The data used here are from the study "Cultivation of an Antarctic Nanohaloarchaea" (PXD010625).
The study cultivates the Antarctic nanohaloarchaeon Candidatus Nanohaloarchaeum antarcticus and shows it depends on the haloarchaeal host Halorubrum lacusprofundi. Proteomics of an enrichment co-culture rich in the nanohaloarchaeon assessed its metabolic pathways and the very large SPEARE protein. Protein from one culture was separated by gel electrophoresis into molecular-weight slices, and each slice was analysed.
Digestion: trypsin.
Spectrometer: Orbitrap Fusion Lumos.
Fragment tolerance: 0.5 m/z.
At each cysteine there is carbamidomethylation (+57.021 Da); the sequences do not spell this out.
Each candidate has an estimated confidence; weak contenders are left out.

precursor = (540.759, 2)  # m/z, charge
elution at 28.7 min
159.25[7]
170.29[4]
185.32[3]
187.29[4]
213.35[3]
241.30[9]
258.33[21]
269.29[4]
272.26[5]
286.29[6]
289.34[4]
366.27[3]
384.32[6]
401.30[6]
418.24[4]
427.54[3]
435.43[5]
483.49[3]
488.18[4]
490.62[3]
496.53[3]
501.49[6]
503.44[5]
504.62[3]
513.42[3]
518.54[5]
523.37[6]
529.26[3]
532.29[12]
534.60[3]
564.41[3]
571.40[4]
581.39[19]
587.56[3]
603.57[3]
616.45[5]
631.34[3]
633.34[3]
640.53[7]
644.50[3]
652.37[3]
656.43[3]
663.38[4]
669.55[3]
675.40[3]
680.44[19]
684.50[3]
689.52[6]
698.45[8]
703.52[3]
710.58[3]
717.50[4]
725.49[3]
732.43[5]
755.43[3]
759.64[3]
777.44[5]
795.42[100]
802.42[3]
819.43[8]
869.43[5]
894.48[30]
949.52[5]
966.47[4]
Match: WVDVYENR [0.99]
PTMs: none
Measured neutral mass: 1079.503 Da
Residues the ladder does not order: N7-R8
Ion assignments:
mz,ion
258.33,a2
272.26,y2-NH3
286.29,b2
289.34,y2
418.24,y3
581.39,y4
680.44,y5
777.44,y6-H2O
795.42,y6
894.48,y7